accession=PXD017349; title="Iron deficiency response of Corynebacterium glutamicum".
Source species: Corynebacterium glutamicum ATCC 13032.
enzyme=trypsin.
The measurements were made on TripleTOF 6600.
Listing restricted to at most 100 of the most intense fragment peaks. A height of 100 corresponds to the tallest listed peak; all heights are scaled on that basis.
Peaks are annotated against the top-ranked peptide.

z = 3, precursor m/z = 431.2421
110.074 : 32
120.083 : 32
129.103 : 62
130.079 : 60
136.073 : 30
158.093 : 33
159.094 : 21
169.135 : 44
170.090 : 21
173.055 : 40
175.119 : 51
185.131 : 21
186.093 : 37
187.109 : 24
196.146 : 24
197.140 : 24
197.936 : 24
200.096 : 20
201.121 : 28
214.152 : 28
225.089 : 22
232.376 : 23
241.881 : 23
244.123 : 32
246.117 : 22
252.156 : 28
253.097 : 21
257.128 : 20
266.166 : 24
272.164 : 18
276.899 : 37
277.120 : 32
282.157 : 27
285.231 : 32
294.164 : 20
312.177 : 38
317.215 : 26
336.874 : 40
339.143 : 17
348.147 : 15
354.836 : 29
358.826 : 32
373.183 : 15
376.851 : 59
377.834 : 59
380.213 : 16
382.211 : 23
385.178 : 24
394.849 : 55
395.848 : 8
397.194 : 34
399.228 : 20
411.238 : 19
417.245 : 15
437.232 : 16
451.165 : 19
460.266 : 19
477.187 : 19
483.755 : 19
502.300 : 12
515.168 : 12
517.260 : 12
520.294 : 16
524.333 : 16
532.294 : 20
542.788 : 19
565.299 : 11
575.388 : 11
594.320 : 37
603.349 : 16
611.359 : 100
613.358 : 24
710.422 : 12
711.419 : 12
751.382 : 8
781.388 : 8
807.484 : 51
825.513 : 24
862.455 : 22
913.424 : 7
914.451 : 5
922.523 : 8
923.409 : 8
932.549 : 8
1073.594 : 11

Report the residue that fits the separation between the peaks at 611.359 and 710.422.
Gap: 99.063 | Match: valine (V) | Residue mass: 99.068

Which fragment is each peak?
175.119 [y1 +R], 312.177 [y2 +H], 411.238 [y3 +V], 524.333 [y4 +L], 611.359 [y5 +S], 710.422 [y6 +V], 807.484 [y7 +P], 173.055 [b2 +DG], 158.093 [y1-NH3], 294.164 [y2-H2O], 110.074 [imm. H]

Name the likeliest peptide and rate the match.
DGAQIPVSLVHR (prob. 99%)

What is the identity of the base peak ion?
The peak at m/z 611.359 comes from y5, that is, the last 5 residues (SLVHR), charge 1+.